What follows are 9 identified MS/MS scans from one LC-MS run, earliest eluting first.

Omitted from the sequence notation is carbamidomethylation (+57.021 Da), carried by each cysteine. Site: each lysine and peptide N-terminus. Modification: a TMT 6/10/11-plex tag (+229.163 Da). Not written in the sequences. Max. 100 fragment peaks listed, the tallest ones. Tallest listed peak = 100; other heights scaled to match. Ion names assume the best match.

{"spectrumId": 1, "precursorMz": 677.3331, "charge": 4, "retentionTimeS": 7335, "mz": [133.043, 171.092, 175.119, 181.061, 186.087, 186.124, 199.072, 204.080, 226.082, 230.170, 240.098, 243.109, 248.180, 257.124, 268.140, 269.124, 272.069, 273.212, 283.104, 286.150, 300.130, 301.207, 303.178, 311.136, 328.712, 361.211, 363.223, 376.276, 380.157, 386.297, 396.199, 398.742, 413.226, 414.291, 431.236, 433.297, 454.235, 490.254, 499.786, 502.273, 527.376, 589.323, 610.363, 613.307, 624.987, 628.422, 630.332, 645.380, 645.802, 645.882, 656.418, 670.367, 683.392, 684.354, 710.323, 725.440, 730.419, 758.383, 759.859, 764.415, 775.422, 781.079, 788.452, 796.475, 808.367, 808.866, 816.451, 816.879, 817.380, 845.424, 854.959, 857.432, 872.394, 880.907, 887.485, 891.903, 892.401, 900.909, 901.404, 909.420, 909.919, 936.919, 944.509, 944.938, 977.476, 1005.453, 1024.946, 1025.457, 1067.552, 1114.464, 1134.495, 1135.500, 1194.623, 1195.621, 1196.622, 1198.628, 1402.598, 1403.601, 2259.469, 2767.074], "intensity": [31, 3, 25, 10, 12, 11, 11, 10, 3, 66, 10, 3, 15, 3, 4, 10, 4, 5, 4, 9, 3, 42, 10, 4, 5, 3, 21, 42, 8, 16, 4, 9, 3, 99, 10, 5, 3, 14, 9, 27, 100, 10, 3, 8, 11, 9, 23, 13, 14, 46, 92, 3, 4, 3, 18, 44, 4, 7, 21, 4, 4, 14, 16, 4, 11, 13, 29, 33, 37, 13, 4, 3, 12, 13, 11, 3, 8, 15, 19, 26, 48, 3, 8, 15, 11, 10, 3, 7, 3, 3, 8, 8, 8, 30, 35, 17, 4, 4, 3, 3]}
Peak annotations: 175.119 is y1 +R, 303.178 is y2 +Q, 431.236 is y3 +Q, 502.273 is y4 +A, 630.332 is y5 +Q, 758.383 is y6 +Q, 845.424 is y7 +S, 1005.453 is y8 +C, 1134.495 is y9 +E, 645.802 is y10 2+ +R, 710.323 is y11 2+ +E, 759.859 is y12 2+ +V, 816.879 is y13 2+ +N, 880.907 is y14 2+ +Q, 909.420 is y15 2+ +G, 944.938 is y16 2+ +A, 1024.946 is y17 2+ +C, 301.207 is b1 +A, 414.291 is b2 +I, 527.376 is b3 +L, 656.418 is b4 +E, 816.451 is b5 +C, 887.485 is b6 +A, 944.509 is b7 +G, 286.150 is y2-NH3, 413.226 is y3-H2O, 613.307 is y5-NH3, 808.367 is y13-NH3 2+, 872.394 is y14-NH3 2+, 900.909 is y15-NH3 2+, 273.212 is a1, 386.297 is a2, 628.422 is a4, 788.452 is a5, 186.087 is int. GQ, 243.109 is int. QN, 257.124 is int. QQ, 300.130 is int. GQN, 133.043 is imm C(cam), 230.170 is whole tag, 808.866 is y13-NH3 2+ iso1, 817.380 is y13 2+ iso1, 901.404 is y15-NH3 2+ iso1, 909.919 is y15 2+ iso1, 1025.457 is y17 2+ iso1, 1135.500 is y9 iso1
Assignment: AILECAGQNVERECSQQAQQR selected as M+2 99%

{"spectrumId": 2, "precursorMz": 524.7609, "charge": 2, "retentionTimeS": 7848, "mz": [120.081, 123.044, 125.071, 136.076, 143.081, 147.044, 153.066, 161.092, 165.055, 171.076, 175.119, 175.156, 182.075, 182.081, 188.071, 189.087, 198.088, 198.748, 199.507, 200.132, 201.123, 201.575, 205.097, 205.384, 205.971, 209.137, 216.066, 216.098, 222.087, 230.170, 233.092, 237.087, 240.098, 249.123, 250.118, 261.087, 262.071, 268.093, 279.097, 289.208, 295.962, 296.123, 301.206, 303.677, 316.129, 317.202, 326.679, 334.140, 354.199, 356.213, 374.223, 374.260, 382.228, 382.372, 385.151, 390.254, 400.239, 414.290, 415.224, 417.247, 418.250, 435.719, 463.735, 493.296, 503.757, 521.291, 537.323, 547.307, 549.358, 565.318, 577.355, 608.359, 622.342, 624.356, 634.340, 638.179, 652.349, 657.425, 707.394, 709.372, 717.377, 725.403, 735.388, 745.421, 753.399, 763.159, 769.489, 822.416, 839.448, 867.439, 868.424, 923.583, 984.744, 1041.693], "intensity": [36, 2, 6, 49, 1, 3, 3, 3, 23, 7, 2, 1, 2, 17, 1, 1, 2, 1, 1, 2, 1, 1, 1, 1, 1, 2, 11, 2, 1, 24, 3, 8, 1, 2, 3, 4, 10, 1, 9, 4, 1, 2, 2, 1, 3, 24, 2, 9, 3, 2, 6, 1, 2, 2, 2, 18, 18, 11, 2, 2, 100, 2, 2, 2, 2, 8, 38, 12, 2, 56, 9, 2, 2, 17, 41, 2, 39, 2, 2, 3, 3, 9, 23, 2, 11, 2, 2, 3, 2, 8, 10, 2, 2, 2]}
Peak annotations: 182.081 is y1 +Y, 296.123 is y2 +N, 317.202 is b1 +S, 418.250 is b2 +T, 565.318 is b3 +F, 652.349 is b4 +S, 753.399 is b5 +T, 867.439 is b6 +N, 279.097 is y2-NH3, 400.239 is b2-H2O, 547.307 is b3-H2O, 634.340 is b4-H2O, 735.388 is b5-H2O, 289.208 is a1, 390.254 is a2, 537.323 is a3, 624.356 is a4, 725.403 is a5, 839.448 is a6, 161.092 is int. ST-CO, 171.076 is int. ST-H2O, 189.087 is int. ST, 198.088 is int. TN-H2O, 216.098 is int. TN, 249.123 is int. TF, 120.081 is imm F, 136.076 is imm Y, 230.170 is whole tag
Assignment: STFSTNY 98%

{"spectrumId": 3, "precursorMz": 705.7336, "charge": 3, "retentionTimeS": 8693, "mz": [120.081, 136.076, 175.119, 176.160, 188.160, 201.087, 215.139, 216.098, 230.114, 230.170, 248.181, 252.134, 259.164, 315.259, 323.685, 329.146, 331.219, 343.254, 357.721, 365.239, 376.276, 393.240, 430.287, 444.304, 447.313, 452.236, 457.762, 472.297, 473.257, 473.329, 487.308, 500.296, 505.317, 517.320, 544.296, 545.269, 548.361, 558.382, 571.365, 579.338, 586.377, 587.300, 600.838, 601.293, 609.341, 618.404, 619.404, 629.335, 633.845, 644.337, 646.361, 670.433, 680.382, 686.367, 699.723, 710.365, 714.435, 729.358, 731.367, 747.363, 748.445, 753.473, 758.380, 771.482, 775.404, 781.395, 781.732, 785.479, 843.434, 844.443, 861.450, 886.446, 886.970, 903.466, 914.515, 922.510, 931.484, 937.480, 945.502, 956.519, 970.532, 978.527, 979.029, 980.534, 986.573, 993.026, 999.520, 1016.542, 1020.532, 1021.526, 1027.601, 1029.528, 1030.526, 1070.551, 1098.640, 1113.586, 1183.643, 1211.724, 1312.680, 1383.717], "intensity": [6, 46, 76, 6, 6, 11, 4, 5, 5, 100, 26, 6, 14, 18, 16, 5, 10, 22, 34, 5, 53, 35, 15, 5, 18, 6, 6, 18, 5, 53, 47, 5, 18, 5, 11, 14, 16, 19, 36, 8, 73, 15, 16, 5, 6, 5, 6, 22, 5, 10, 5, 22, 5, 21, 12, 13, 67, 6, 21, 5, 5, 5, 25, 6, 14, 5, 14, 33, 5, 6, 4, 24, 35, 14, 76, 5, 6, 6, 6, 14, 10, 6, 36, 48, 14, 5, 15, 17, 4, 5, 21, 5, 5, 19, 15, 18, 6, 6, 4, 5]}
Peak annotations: 175.119 is y1 +R, 331.219 is y2 +R, 517.320 is y4 +SV, 259.164 is y4 2+, 646.361 is y5 +E, 323.685 is y5 2+, 775.404 is y6 +E, 903.466 is y7 +Q, 452.236 is y7 2+, 1016.542 is y8 +L, 544.296 is y9 2+ +A, 600.838 is y10 2+ +L, 343.254 is b1 +L, 430.287 is b2 +S, 487.308 is b3 +G, 586.377 is b4 +V, 714.435 is b5 +Q, 785.479 is b6 +A, 914.515 is b7 +E, 1027.601 is b8 +L, 1098.640 is b9 +A, 1211.724 is b10 +L, 970.532 is b16 2+, 500.296 is y4-NH3, 629.335 is y5-NH3, 758.380 is y6-NH3, 886.446 is y7-NH3, 999.520 is y8-NH3, 1070.551 is y9-NH3, 1183.643 is y10-NH3, 1312.680 is y11-NH3, 1383.717 is y12-NH3, 315.259 is a1, 558.382 is a4, 699.723 is precursor-NH3 3+, 201.087 is int. AE, 329.146 is int. QAE, 230.170 is whole tag
Assignment: LSGVQAELALQEESVRR selected as M+1 99%

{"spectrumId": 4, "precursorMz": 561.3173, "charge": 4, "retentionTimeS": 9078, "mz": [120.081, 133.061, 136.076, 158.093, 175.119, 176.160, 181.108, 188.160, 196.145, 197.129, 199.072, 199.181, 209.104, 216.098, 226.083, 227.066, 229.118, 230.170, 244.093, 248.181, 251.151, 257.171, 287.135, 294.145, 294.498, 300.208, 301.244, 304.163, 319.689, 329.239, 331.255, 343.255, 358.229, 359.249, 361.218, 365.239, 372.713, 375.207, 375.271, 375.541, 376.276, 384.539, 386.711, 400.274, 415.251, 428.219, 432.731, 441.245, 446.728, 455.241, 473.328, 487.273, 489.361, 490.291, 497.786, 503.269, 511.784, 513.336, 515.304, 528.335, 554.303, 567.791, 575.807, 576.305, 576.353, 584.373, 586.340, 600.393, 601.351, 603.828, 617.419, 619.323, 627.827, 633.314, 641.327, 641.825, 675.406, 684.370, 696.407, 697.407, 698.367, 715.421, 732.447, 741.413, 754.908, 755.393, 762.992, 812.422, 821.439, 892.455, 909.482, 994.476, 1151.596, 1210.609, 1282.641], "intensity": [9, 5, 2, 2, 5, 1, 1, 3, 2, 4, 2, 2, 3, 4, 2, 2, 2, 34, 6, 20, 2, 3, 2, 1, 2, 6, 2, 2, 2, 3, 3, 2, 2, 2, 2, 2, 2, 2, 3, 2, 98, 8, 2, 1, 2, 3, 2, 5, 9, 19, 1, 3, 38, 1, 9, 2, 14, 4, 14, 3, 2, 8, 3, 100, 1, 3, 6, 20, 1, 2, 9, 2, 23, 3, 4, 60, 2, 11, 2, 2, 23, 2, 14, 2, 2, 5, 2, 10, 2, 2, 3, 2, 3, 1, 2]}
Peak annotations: 376.276 is y1 +K, 489.361 is y2 +L, 617.419 is y3 +Q, 732.447 is y4 +D, 358.229 is b1 +Q, 487.273 is b2 +E, 386.711 is b4 2+ +RE, 909.482 is b5 +H, 455.241 is b5 2+, 511.784 is b6 2+ +L, 1151.596 is b7 +E, 576.305 is b7 2+, 384.539 is b7 3+, 1282.641 is b8 +M, 641.825 is b8 2+, 428.219 is b8 3+, 698.367 is b9 2+ +L, 754.908 is b10 2+ +I, 812.422 is b11 2+ +D, 359.249 is y1-NH3, 600.393 is y3-NH3, 715.421 is y4-NH3, 755.393 is b4-NH3, 892.455 is b5-NH3, 446.728 is b5-NH3 2+, 503.269 is b6-NH3 2+, 567.791 is b7-NH3 2+, 633.314 is b8-NH3 2+, 216.098 is int. DQ-CO, 229.118 is int. ID, 244.093 is int. DQ, 251.151 is int. HL, 230.170 is whole tag
Assignment: QEREHLEMLIDQLK selected as M+2 99%

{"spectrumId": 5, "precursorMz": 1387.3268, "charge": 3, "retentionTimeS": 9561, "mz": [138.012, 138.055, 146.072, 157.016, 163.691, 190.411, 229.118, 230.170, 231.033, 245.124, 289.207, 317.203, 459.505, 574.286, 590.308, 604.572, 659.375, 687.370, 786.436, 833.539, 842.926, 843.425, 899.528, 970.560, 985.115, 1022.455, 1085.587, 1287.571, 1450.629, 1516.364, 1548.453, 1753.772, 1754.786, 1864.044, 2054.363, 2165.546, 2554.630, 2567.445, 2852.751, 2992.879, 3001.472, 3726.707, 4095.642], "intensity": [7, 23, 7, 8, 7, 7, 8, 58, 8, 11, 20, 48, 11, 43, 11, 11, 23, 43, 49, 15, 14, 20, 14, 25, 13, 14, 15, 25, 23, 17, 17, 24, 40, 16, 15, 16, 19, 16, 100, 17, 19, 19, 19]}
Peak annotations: 1022.455 is y9, 1287.571 is y11 +HQ, 1450.629 is y12 +Y, 317.203 is b1 +S, 574.286 is b3 +PC, 687.370 is b4 +I, 786.436 is b5 +V, 899.528 is b6 +L, 970.560 is b7 +A, 1085.587 is b8 +D, 245.124 is y2-NH3, 3726.707 is y33-H2O, 289.207 is a1, 659.375 is a4, 230.170 is whole tag
Assignment: SPCIVLADADLDNAVEFAHHGVFYHQGQCCIAASR selected as M+2 90%

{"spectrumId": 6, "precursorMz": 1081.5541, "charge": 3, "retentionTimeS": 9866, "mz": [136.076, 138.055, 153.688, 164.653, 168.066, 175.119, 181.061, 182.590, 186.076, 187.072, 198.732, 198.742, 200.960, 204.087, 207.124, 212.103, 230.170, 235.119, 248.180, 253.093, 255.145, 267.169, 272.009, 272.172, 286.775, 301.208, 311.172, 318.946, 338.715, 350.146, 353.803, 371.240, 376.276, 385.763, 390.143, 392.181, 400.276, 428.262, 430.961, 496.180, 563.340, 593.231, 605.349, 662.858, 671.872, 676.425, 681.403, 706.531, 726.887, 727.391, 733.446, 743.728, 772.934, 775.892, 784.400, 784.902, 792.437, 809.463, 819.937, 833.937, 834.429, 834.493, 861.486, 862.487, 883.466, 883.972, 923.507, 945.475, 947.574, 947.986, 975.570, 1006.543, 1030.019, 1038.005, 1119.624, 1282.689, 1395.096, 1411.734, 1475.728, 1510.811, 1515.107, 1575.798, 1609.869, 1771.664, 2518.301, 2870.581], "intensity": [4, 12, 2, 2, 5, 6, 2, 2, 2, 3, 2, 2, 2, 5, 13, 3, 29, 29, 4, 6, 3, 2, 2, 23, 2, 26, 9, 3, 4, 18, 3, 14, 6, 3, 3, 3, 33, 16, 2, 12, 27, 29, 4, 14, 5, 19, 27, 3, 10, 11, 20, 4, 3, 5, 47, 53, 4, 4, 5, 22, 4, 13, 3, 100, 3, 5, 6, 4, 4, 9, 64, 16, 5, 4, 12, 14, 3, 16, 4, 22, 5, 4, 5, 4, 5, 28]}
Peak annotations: 175.119 is y1 +R, 272.172 is y2 +P, 371.240 is y3 +V, 681.403 is y6 +PNV, 809.463 is y7 +Q, 923.507 is y8 +N, 1475.728 is y12, 301.208 is b1 +A, 400.276 is b2 +V, 563.340 is b3 +Y, 676.425 is b4 +L, 733.446 is b5 +G, 862.487 is b6 +E, 975.570 is b7 +L, 605.349 is b9 2+ +PH, 662.858 is b10 2+ +D, 726.887 is b11 2+ +Q, 784.400 is b12 2+ +D, 833.937 is b13 2+ +V, 883.466 is b14 2+ +V, 947.986 is b15 2+ +E, 255.145 is y2-NH3, 792.437 is y7-NH3, 1006.543 is y9-CH4SO, 1119.624 is y10-CH4SO, 1282.689 is y11-CH4SO, 1411.734 is y12-CH4SO, 1510.811 is y13-CH4SO, 1609.869 is y14-CH4SO, 775.892 is b12-NH3 2+, 834.493 is a6, 947.574 is a7, 187.072 is int. GE, 207.124 is int. PH-CO, 212.103 is int. PN, 235.119 is int. PH, 253.093 is int. HD, 311.172 is int. PNV, 350.146 is int. PHD, 390.143 is int. M[+15.9949]NQ, 392.181 is int. VEY, 496.180 is int. HDQD, 593.231 is int. PHDQD, 136.076 is imm Y, 230.170 is whole tag, 727.391 is b11 2+ iso1, 784.902 is b12 2+ iso1, 883.972 is b14 2+ iso1
Assignment: AVYLGELPHDQDVVEYIM[+15.9949]NQPNVVPR selected as M+2 95%

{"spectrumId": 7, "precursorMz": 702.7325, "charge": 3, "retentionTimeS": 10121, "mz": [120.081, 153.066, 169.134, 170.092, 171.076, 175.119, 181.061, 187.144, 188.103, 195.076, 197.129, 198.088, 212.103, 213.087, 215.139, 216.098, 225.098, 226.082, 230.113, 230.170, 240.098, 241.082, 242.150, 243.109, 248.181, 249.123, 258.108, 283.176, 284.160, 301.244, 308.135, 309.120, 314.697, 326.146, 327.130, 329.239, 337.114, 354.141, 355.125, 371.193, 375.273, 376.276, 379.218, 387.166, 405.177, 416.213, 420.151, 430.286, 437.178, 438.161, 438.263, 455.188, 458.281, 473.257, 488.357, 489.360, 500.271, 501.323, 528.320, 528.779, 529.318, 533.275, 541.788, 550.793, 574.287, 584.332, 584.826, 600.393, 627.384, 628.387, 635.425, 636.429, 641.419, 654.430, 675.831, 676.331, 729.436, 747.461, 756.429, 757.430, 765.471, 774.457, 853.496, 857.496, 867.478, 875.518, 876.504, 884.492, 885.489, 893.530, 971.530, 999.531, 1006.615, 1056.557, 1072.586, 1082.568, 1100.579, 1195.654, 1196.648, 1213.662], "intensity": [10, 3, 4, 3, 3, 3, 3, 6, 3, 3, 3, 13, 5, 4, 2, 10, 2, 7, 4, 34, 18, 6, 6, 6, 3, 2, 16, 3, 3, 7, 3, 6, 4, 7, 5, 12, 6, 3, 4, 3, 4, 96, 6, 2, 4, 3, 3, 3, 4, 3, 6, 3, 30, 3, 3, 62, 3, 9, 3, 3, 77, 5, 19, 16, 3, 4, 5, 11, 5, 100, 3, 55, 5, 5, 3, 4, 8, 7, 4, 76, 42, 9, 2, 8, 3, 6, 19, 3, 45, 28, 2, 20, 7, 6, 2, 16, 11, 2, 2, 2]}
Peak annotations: 376.276 is y1 +K, 489.360 is y2 +L, 636.429 is y3 +F, 765.471 is y4 +E, 893.530 is y5 +Q, 1006.615 is y6 +L, 329.239 is b1 +V, 458.281 is b2 +E, 529.318 is b3 +A, 628.387 is b4 +V, 757.430 is b5 +E, 885.489 is b6 +Q, 999.531 is b7 +N, 1100.579 is b8 +T, 1213.662 is b9 +L, 747.461 is y4-H2O, 875.518 is y5-H2O, 876.504 is y5-NH3, 438.263 is y5-H2O 2+, 867.478 is b6-H2O, 1082.568 is b8-H2O, 1195.654 is b9-H2O, 301.244 is a1, 430.286 is a2, 501.323 is a3, 600.393 is a4, 729.436 is a5, 857.496 is a6, 971.530 is a7, 1072.586 is a8, 187.144 is int. TL-CO, 188.103 is int. NT-CO, 197.129 is int. TL-H2O, 198.088 is int. NT-H2O, 215.139 is int. TL, 216.098 is int. NT, 230.113 is int. EQ-CO, 240.098 is int. EQ-H2O, 242.150 is int. LQ, 243.109 is int. QN, 258.108 is int. EQ, 371.193 is int. LQE, 387.166 is int. QEF-H2O, 405.177 is int. QEF, 120.081 is imm F, 230.170 is whole tag, 1196.648 is b9-H2O iso1
Assignment: VEAVEQNTLQEFLK 99%

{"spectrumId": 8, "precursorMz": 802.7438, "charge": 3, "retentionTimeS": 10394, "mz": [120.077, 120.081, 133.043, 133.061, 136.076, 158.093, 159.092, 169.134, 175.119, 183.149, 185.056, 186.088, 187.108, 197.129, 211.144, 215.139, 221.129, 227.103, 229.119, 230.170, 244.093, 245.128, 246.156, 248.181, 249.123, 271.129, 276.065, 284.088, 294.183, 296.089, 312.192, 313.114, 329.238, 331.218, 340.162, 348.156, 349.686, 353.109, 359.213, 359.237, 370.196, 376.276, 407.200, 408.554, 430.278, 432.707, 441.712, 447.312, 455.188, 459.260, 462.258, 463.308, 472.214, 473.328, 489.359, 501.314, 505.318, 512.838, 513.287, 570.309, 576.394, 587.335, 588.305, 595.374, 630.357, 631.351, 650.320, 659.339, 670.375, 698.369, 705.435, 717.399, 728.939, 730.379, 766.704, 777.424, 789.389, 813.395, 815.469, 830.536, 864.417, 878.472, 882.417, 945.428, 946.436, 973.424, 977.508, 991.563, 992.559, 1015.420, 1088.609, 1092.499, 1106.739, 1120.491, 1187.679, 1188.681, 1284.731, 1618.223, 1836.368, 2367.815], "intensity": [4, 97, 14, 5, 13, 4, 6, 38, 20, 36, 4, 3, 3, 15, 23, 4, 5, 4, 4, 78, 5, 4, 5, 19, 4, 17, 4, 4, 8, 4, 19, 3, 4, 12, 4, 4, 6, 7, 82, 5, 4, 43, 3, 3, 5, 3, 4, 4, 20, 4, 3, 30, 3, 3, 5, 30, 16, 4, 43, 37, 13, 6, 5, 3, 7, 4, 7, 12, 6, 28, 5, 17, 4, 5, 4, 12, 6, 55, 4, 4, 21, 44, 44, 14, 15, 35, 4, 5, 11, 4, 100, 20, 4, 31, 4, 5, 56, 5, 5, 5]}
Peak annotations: 175.119 is y1 +R, 246.156 is y2 +A, 359.237 is y3 +L, 430.278 is y4 +A, 501.314 is y5 +A, 630.357 is y6 +E, 777.424 is y7 +F, 878.472 is y8 +T, 991.563 is y9 +L, 1088.609 is y10 +P, 1187.679 is y11 +V, 1284.731 is y12 +P, 650.320 is y18 3+, 359.213 is b1 +E, 513.287 is b3 +PG, 570.309 is b4 +G, 698.369 is b5 +Q, 813.395 is b6 +D, 973.424 is b7 +C, 1120.491 is b8 +F, 158.093 is y1-NH3, 331.218 is a1, 670.375 is a5, 945.428 is a7, 1092.499 is a8, 169.134 is int. PV-CO, 183.149 is int. PL-CO, 186.088 is int. GQ, 197.129 is int. PV, 211.144 is int. PL, 215.139 is int. LT, 221.129 is int. TF-CO, 244.093 is int. QD, 245.128 is int. FP, 249.123 is int. TF, 276.065 is int. DC, 294.183 is int. PVP, 312.192 is int. PLT, 340.162 is int. PGGQ, 348.156 is int. FEA, 455.188 is int. PGGQD, 459.260 is int. PLTF, 588.305 is int. PLTFE, 659.339 is int. PLTFEA, 120.081 is imm F, 133.043 is imm C(cam), 230.170 is whole tag, 946.436 is a7 iso1, 992.559 is y9 iso1, 1188.681 is y11 iso1
Assignment: EPGGQDCFPVPLTFEAALAR selected as M+2 99%

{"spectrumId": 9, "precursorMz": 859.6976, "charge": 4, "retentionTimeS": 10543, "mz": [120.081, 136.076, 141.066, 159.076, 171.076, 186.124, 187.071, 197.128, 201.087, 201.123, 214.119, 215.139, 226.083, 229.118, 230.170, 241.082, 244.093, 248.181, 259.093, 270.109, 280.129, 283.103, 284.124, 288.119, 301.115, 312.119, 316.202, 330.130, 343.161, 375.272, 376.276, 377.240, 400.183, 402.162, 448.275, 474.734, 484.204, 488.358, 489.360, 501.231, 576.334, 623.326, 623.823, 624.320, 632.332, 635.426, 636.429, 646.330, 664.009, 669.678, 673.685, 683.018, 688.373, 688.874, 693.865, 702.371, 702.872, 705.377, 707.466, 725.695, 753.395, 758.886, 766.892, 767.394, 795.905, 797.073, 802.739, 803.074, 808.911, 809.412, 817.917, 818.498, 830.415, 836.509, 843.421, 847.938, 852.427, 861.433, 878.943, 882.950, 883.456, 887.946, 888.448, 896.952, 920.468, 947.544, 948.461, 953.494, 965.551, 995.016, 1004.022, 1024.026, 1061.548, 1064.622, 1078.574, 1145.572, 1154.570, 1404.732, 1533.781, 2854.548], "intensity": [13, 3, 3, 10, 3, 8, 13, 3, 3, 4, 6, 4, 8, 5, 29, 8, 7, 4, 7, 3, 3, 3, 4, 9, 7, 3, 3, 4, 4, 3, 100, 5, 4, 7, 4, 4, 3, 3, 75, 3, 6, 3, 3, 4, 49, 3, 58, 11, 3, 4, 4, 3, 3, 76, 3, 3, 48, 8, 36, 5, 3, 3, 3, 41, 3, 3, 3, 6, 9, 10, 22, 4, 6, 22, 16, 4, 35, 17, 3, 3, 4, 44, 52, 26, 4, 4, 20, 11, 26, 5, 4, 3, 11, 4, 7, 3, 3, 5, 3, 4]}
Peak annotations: 376.276 is y1 +K, 489.360 is y2 +L, 636.429 is y3 +F, 707.466 is y4 +A, 836.509 is y5 +E, 965.551 is y6 +E, 1064.622 is y7 +V, 377.240 is b1 +F, 448.275 is b2 +A, 576.334 is b3 +Q, 705.377 is b4 +E, 948.461 is b6 +NE, 1061.548 is b7 +L, 818.498 is y5-H2O, 947.544 is y6-H2O, 1404.732 is b10-CH4SO, 1533.781 is b11-CH4SO, 920.468 is a6, 270.109 is int. TGE-H2O, 283.103 is int. GEN-H2O, 288.119 is int. TGE, 301.115 is int. GEN, 312.119 is int. EEA-H2O, 330.130 is int. EEA, 343.161 is int. ENV, 400.183 is int. GENV, 402.162 is int. TGEN, 120.081 is imm F, 230.170 is whole tag
Assignment: FAQENELM[+15.9949]FLETSALTGENVEEAFLK selected as M+1 85%

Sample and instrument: organism=Homo sapiens. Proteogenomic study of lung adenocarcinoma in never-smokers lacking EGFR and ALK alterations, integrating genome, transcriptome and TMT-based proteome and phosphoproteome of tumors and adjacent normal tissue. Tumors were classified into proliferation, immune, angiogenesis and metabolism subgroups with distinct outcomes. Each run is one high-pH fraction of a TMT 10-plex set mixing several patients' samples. Sample conditions: material: lung tissue; clinical group: never-smoker lung adenocarcinoma without EGFR or ALK alteration; extract: tryptic peptides, high-pH reversed-phase fraction, global proteome; fraction: 13. Digestion protease: trypsin. Fragmentation: HCD; instrument: Q Exactive.